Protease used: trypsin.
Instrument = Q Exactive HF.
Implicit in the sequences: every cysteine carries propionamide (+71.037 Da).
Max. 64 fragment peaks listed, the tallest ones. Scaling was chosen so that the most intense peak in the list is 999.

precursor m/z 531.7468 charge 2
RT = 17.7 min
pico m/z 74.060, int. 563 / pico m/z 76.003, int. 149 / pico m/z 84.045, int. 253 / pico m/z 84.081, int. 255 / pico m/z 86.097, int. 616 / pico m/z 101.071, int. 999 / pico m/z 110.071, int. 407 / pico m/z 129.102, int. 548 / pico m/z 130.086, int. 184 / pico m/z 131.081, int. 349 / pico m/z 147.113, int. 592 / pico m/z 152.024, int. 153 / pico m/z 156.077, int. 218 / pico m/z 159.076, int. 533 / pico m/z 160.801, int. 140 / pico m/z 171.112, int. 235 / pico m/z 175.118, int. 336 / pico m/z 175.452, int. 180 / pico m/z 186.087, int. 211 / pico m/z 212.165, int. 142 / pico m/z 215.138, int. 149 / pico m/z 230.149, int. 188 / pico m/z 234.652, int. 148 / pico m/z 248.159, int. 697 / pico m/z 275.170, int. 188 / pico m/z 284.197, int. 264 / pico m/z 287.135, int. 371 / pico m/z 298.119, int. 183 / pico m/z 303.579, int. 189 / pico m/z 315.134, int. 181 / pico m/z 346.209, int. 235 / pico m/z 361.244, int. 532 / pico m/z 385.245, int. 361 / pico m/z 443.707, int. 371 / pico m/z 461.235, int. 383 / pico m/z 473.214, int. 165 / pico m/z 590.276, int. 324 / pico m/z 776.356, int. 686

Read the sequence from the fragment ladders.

The precursor sits at m/z 531.7468 with charge 2+, so the neutral mass is 1061.479 Da.

We read the y series from the C-terminus, starting from water plus a proton (19.018):
y1 147.113: +128.095 = K
y2 275.170: +128.057 = Q
y3 346.209: +71.039 = A
y4 461.235: +115.026 = D
y5 590.276: +129.041 = E
y6 776.356: +186.080 = W
The whole peptide (MH+) lies 286.13 above the last y ion, matching an unresolved gap

b series, read from the N-terminus, starting from a proton (1.007):
b2 159.076: +158.069 = a gap that may be A + S, or G + T (this step gives no order)
b3 287.135: +128.059 = Q
b4 473.214: +186.079 = W

From these steps alone: <158.069>QWEDAQK.

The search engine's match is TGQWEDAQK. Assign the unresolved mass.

- TG: calculated 158.069, observed 158.069
Calculated mass 1061.478 Da; observed 1061.479 Da.

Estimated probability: 99%
Peaks accounted for: y1+ at 147.113 | y2+ at 275.170 | y3+ at 346.209 | y4+ at 461.235 | y5+ at 590.276 | y6+ at 776.356 | b2+ at 159.076 | b3+ at 287.135 | b4+ at 473.214 | y1-H2O+ at 129.102 | y1-NH3+ at 130.086 | y7-H2O++ at 443.707 | a1+ at 74.060 | a2+ at 131.081 | imm(E-H2O) at 84.045 | imm(K-NH3) at 84.081 | imm(Q) at 101.071